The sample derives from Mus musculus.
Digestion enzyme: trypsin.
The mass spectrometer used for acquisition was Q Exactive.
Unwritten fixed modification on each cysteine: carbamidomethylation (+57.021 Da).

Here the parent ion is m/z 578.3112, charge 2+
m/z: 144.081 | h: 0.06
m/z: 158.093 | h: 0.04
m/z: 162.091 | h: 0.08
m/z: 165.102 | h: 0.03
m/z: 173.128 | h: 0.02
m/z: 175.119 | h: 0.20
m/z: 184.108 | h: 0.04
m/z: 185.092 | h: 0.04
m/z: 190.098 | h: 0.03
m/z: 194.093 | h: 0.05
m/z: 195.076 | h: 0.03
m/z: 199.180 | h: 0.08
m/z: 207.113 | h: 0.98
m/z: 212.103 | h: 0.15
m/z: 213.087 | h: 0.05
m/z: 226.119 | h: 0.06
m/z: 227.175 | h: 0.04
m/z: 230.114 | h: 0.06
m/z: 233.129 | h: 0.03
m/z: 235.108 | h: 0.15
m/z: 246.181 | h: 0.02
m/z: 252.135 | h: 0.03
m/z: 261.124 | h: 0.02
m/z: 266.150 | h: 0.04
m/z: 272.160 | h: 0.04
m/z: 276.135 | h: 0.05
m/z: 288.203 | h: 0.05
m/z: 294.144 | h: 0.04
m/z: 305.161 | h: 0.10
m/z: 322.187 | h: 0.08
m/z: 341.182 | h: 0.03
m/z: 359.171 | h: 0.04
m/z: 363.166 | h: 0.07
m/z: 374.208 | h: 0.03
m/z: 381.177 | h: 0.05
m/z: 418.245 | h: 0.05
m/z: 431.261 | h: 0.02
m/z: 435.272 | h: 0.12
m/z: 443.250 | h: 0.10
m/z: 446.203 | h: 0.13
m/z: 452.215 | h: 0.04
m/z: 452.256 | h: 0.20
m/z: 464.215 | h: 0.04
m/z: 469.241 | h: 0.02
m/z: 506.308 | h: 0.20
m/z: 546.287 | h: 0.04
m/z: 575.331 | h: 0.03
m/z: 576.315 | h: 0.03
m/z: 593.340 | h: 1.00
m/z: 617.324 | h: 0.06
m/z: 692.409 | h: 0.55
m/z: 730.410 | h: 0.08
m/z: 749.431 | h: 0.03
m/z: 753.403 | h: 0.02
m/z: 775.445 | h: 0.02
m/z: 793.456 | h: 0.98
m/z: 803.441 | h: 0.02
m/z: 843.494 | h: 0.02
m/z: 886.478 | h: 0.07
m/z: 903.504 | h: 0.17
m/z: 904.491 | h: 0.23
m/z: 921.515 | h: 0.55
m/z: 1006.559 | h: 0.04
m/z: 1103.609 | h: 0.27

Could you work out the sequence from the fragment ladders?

The precursor at m/z 578.3112 with charge 2+ has a neutral mass of 1154.608 Da.

y series | from C-terminus | start H2O + H+ (19.018):
y1 175.119: +156.101 = R
y2 322.187: +147.068 = F
y3 435.272: +113.085 = L/I
y4 506.308: +71.036 = A
y5 593.340: +87.032 = S
y6 692.409: +99.069 = V
y7 793.456: +101.047 = T
y8 921.515: +128.059 = Q
Intact peptide (MH+) less the final y ion: 234.10 = possibly A + Y, or F + S, or H + P

b ladder, starting at 1.007 for a proton, read from the N-terminus:
b2 235.108: +234.101 = possibly A + Y, or F + S, or H + P
b3 363.166: +128.058 = Q
b4 464.215: +101.049 = T

Reading, N- to C-terminus: <234.101>QTVSALFR (unresolved stretches are given as masses). I and L are not distinguished.

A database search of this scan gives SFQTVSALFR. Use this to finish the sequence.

The gap of 234.101 is SF, calculated 234.100.
Total: 1154.608 Da calculated, 1154.608 Da from the precursor.

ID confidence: very strong, 99%
Fragment ions: 158.093 -> y(1)-NH3 | 175.119 -> y(1) | 207.113 -> a(2) | 212.103 -> internal-QT-H2O | 230.114 -> internal-QT | 235.108 -> b(2) | 272.160 -> internal-SAL | 276.135 -> internal-FQ | 305.161 -> y(2)-NH3 | 322.187 -> y(2) | 363.166 -> b(3) | 418.245 -> y(3)-NH3 | 435.272 -> y(3) | 446.203 -> b(4)-H2O | 452.256 -> y(8)-H2O 2+ | 464.215 -> b(4) | 506.308 -> y(4) | 575.331 -> y(5)-H2O | 576.315 -> y(5)-NH3 | 593.340 -> y(5) | 692.409 -> y(6) | 775.445 -> y(7)-H2O | 793.456 -> y(7) | 903.504 -> y(8)-H2O | 904.491 -> y(8)-NH3 | 921.515 -> y(8)